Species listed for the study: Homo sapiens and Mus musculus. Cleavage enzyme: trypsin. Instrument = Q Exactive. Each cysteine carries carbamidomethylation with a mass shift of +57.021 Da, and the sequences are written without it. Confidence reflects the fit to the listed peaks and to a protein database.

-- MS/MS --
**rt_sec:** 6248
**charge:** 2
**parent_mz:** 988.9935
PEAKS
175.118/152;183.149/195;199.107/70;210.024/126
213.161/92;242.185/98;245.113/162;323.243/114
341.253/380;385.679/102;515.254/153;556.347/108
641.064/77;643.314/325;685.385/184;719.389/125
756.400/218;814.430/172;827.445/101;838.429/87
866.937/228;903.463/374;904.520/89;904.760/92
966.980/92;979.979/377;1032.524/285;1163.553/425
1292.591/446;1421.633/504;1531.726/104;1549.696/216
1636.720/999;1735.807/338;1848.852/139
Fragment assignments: 1636.720 y14, 1421.633 y12, 1292.591 y11, 1163.553 y10, 341.253 b3, 979.979 p-H2O^2, 903.463 y8, 1735.807 y15, 643.314 y6, 1032.524 y9, 866.937 b15^2, 756.400 y7, 1549.696 y13, 685.385 b6, 814.430 b7, 245.113 y2, 515.254 y5, 1848.852 y16, 323.243 b3-H2O, 556.347 b5, 242.185 b2, 213.161 internal-LV, 838.429 b14^2
Putative peptide: KLVSQEEMEFIQRGGPE (near certain, 99%)
Modifications: none; Chemical formula: C85H137N23O29S; Calculated mass: 1975.9673 Da; Explained intensity: 83%; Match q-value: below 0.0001; Taxon: Homo sapiens; Observed mass: 1975.972 Da; Residues whose order the peaks leave open: R13-G14, P16-E17